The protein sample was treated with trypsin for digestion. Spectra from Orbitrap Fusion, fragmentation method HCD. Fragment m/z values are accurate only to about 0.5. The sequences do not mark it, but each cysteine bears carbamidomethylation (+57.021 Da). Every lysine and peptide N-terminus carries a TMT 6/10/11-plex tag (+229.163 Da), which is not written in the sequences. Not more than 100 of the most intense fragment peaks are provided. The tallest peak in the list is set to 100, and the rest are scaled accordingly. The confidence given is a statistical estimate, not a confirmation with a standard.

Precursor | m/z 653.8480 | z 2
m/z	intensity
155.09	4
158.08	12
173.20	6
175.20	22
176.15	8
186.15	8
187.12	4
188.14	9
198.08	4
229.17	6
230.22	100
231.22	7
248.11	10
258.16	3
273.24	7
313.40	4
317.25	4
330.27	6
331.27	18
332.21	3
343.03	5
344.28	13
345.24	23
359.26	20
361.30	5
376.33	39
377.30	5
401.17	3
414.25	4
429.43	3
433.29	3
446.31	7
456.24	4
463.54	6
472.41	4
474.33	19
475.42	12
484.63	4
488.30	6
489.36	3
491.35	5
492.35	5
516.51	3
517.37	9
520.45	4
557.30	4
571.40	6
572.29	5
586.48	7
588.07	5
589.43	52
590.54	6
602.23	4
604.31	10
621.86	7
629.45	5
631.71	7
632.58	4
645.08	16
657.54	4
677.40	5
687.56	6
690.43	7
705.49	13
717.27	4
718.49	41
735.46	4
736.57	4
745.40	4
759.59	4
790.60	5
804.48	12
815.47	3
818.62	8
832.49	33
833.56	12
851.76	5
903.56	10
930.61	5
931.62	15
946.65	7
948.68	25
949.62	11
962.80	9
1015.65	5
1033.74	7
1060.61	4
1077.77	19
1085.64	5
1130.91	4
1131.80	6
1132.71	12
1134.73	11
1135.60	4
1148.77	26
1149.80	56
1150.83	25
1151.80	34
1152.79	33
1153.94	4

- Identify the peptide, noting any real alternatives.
  DEDENVK - 0.98

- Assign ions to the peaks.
  317.25: a1
345.24: b1
376.33: y1
377.30: y1 isotope
446.31: a2
456.24: b2-H2O
474.33: b2
475.42: y2
589.43: y3
590.54: y3 isotope
645.08: precursor-H2O++
690.43: a4
718.49: y4
804.48: a5
832.49: b5
833.56: y5
931.62: b6

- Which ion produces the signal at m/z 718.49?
  m/z 718.49: y4, the last 4 residues (ENVK), charge 1+.